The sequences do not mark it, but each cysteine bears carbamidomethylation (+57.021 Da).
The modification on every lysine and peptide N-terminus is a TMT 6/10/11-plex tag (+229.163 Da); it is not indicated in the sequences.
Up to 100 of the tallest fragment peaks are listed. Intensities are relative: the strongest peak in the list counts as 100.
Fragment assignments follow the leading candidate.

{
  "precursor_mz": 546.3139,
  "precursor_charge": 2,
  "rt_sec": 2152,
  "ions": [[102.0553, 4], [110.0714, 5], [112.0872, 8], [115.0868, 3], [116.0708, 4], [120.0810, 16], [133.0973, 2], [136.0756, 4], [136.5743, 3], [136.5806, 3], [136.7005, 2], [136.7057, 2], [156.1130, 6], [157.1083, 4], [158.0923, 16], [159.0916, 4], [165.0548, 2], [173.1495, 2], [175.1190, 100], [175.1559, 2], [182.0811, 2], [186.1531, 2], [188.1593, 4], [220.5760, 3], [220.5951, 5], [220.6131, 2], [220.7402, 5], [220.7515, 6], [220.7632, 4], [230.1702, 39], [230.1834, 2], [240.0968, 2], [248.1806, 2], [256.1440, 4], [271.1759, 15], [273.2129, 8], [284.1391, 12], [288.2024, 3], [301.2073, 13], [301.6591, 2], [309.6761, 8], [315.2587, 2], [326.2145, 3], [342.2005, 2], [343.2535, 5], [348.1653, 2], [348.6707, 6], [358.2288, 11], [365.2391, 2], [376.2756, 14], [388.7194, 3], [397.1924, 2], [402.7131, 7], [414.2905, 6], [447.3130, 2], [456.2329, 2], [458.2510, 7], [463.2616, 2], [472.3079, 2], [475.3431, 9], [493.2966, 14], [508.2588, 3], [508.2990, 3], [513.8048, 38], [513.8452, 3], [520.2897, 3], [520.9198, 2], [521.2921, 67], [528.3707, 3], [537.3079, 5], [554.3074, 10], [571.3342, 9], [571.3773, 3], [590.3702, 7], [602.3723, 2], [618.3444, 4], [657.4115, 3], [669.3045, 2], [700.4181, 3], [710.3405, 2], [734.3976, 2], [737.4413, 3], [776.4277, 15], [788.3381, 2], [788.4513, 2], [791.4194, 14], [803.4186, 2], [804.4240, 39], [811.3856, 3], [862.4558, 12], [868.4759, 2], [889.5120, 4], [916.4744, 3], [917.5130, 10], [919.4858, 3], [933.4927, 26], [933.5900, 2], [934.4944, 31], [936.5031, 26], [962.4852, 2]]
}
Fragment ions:
* 175.1190 = y1 +R
* 288.2024 = y2 +L
* 571.3342 = y4 +PW
* 734.3976 = y5 +Y
* 791.4194 = y6 +G
* 301.2073 = b1 +A
* 358.2288 = b2 +G
* 521.2921 = b3 +Y
* 618.3444 = b4 +P
* 804.4240 = b5 +W
* 917.5130 = b6 +L
* 157.1083 = y1-18
* 158.0923 = y1-17
* 271.1759 = y2-17
* 554.3074 = y4-17
* 273.2129 = a1
* 493.2966 = a3
* 776.4277 = a5
* 889.5120 = a6
* 537.3079 = precursor-18^2
* 256.1440 = internal-PW-28
* 284.1391 = internal-PW
* 112.0872 = imm(R-17)
* 136.0756 = imm(Y)
* 159.0916 = imm(W)
* 230.1702 = intact tag
Candidates, best first:
* AGYPWLR	98%
Modifications: only the fixed ones
Mass error: +0.5 ppm
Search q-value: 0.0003
Neutral mass: 1090.613 Da
Residues whose order the peaks leave open: none

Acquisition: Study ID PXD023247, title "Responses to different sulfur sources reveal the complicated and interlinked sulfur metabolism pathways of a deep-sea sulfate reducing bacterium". Organism: Oceanidesulfovibrio marinus. Sample details: run type: fraction series; strain: CS1; material: cells. Protease for the digest: trypsin. The mass spectrometer used was Q Exactive Plus, with HCD as the fragmentation method.